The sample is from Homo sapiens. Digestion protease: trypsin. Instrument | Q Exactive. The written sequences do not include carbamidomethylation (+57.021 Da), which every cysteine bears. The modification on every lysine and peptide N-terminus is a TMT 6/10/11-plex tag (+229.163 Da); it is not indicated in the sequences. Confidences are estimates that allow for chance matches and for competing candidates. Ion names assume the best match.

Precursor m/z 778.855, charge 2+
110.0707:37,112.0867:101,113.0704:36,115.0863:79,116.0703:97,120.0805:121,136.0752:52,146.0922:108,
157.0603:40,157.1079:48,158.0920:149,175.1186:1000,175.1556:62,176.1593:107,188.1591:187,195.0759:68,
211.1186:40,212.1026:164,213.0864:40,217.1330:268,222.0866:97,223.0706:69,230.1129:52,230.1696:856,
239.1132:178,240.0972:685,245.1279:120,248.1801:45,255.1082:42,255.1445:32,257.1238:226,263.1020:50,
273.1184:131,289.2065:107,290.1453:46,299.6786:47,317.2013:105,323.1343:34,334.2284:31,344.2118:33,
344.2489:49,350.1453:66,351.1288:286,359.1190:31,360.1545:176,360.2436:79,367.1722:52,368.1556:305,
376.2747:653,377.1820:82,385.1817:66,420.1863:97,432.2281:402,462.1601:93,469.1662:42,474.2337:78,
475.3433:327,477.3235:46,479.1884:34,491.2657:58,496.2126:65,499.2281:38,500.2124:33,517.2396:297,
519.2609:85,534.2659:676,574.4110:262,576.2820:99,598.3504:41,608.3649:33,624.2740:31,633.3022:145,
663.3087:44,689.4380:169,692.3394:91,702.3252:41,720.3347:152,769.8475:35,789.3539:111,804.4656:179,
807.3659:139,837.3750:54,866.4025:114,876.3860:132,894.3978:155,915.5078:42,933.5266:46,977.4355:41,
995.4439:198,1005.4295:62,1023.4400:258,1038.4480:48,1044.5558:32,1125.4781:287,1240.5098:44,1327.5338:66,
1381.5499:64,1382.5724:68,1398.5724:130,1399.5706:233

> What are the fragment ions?
y1 +R = 175.12, y2 +D = 290.15, y4 +PF = 534.27, y5 +E = 663.31, y7 +SS = 837.38, y10 +GGS = 1038.45, y11 +S = 1125.48, y12 +D = 1240.51, b1 +S = 317.20, b2 +D = 432.23, b3 +S = 519.26, b4 +G = 576.28, b5 +G = 633.30, b6 +S = 720.33, b7 +S = 807.37, b8 +S = 894.40, b9 +E = 1023.44, y1-H2O = 157.11, y1-NH3 = 158.09, y2-NH3 = 273.12, y3-NH3 = 420.19, y4-NH3 = 517.24, b6-H2O = 702.33, b7-H2O = 789.35, b8-H2O = 876.39, b9-H2O = 1005.43, a1 = 289.21, a3 = 491.27, a6 = 692.34, a8 = 866.40, a9 = 995.44, prec-H2O²⁺ = 769.85, PFD internal = 360.15, imm(R-NH3) = 112.09, imm(F) = 120.08, intact tag = 230.17

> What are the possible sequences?
SDSGGSSSEPFDR (99%)

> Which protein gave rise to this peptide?
Protein PRRC2A (PRRC2A, P48634), residues 759 to 771.

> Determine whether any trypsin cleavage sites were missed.
No missed sites.